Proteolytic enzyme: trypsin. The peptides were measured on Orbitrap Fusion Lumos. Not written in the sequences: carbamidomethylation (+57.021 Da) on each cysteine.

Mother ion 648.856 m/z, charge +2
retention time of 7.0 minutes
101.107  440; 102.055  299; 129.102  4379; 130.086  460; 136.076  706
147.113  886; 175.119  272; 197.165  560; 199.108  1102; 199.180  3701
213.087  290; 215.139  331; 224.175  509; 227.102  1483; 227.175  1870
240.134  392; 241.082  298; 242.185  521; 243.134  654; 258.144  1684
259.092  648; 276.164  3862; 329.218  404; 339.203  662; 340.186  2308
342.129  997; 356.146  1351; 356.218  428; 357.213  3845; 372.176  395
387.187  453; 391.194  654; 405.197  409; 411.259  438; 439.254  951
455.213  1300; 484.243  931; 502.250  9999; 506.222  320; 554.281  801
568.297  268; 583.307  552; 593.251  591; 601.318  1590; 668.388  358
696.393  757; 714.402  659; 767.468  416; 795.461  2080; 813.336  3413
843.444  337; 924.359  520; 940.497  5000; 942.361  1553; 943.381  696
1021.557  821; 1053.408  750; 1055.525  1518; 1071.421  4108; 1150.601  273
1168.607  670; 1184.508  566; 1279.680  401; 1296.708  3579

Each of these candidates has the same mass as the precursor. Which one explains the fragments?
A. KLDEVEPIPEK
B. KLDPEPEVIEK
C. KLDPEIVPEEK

Answer: C
The matched b and y ions number 8 for A, 11 for B and 16 for C.

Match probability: 99%
Annotated peaks: 502.250 (y4) | 940.497 (y8) | 129.102 (y1-H2O) | 357.213 (b3) | 1296.708 (prec) | 340.186 (b3-NH3) | 795.461 (b7) | 258.144 (y2-H2O) | 601.318 (y5) | 1055.525 (y9) | 227.102 (int. PE) | 356.146 (int. PEE) | 455.213 (int. LDPE) | 199.108 (int. PE-CO) | 342.129 (int. DPE) | 439.254 (int. PEIV) | 484.243 (y4-H2O) | 147.113 (y1) | 1021.557 (b9) | 696.393 (b6) | 1168.607 (y10) | 339.203 (b3-H2O) | 714.402 (y6) | 243.134 (int. EI) | 259.092 (int. EE) | 583.307 (b5) | 242.185 (b2) | 224.175 (b2-H2O) | 130.086 (y1-NH3) | 387.187 (y3-H2O) | 101.107 (a1) | 767.468 (a7) | 405.197 (y3) | 329.218 (a3) | 843.444 (y7) | 215.139 (int. EI-CO) | 102.055 (immonium E) | 241.082 (int. EE-H2O) | 213.087 (int. DP) | 1150.601 (b10)